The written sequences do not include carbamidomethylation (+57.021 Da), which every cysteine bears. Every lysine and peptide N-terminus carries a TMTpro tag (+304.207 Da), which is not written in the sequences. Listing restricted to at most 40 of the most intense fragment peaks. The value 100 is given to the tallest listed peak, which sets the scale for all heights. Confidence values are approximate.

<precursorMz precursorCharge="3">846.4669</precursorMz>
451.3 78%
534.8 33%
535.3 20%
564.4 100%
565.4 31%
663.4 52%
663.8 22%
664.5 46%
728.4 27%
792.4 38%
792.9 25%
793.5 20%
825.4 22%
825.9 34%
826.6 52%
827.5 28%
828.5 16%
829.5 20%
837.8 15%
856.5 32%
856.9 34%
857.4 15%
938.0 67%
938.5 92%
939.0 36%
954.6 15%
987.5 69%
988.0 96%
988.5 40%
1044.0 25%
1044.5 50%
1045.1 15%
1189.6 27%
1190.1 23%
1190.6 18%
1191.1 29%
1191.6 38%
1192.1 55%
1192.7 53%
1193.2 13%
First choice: EKSDEEEQQYVIK (confidence 99%)
PTMs: only the fixed ones
Calculated mass: 2536.3842 Da
Error: -2.1 ppm
Intensity explained: 47%
Precursor neutral mass: 2536.379 Da
Order taken from the database: E1-D4
Peak annotations:
- y1, 451.3
- b4 2+, 534.8
- y2, 564.4
- y2 M+1, 565.4
- y3, 663.4
- b6 2+, 663.8
- b7 2+, 728.4
- b8 2+, 792.4
- y4, 826.6
- y4 M+1, 827.5
- b9 2+, 856.9
- b10 2+, 938.5
- y5, 954.6
- b11 2+, 987.5
- b12 2+, 1044.5

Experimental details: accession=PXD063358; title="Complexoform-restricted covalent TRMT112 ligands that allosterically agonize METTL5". The sample was sourced from Homo sapiens. Recorded for this sample: strain: Ramos; material: cells; extract: streptavidin enrichment of probe-labelled proteins (protein-directed ABPP); method: TMT multiplex, MS3, Orbitrap; multiplexed conditions: DMSO or competitors FWG-1A, FWG-1B, FWG-2A, FWG-2B (50 µM, 3 h) followed by alkyne probes FWG-3A, FWG-3B, FWG-4A, FWG-4B (10 µM, 1 h); fraction: 05. Enzyme used for proteolysis: trypsin. The peptide ions were fragmented by CID. MS2 resolution: low (0.5 m/z tolerance).